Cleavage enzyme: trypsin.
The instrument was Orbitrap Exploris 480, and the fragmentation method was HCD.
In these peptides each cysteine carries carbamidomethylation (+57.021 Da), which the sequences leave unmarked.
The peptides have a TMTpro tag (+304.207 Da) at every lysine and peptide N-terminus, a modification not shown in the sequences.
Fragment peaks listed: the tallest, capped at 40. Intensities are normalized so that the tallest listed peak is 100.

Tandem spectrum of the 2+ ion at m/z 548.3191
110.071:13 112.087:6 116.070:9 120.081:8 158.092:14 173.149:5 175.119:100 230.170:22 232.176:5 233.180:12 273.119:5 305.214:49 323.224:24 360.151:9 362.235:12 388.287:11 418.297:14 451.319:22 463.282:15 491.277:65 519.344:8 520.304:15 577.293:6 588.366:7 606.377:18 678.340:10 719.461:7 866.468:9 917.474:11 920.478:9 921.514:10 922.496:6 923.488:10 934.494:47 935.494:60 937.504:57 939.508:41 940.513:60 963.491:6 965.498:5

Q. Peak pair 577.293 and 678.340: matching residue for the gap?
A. It works out to 101.047, which fits threonine (T) (residue mass 101.048).

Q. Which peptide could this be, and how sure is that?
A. LTSLSDR - 99%

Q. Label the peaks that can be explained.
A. 112.087 [imm R-NH3]; 158.092 [y1-NH3]; 175.119 [y1]; 273.119 [y2-NH3]; 305.214 [whole tag]; 360.151 [y3-NH3]; 418.297 [b1]; 519.344 [b2]; 577.293 [y5]; 588.366 [b3-H2O]; 606.377 [b3]; 678.340 [y6]; 719.461 [b4]; 921.514 [b6]

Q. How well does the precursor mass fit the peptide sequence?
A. Theory gives m/z 548.3201; the error is then -1.8 ppm.